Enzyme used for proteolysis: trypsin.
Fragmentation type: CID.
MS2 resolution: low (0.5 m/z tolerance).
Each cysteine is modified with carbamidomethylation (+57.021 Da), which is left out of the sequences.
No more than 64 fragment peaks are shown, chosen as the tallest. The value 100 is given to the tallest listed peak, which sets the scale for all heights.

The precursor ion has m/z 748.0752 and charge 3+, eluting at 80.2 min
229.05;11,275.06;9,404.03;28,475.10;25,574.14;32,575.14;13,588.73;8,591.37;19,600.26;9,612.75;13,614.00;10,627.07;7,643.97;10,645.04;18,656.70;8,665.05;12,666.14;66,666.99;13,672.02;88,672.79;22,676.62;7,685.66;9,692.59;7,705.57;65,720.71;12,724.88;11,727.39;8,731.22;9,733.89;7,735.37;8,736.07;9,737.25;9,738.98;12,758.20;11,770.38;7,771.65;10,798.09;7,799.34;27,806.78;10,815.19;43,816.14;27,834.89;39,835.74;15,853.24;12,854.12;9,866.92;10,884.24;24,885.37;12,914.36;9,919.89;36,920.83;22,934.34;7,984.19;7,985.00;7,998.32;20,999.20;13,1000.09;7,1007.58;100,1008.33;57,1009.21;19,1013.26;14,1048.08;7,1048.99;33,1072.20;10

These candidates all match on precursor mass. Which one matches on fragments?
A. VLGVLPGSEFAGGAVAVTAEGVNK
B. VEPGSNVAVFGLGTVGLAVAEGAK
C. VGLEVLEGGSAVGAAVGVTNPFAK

B, which is VEPGSNVAVFGLGTVGLAVAEGAK. Matched b and y ions per candidate: 2 for A, 13 for B and 3 for C.

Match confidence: 0.99
Annotated peaks: y3 = 275.06, y4 = 404.03, y5 = 475.10, y6 = 574.14, y8 = 758.20, y9 = 815.19, y10 = 914.36, y22++ = 1007.58, y23++ = 1072.20, b2 = 229.05, b9 = 853.24, b17++ = 799.34, b18++ = 834.89, b19++ = 884.24, b20++ = 919.89, b23++ = 1048.99, b7-NH3 = 666.14, b16-H2O++ = 733.89, y6 iso1 = 575.14, b7-NH3 iso1 = 666.99, y9 iso1 = 816.14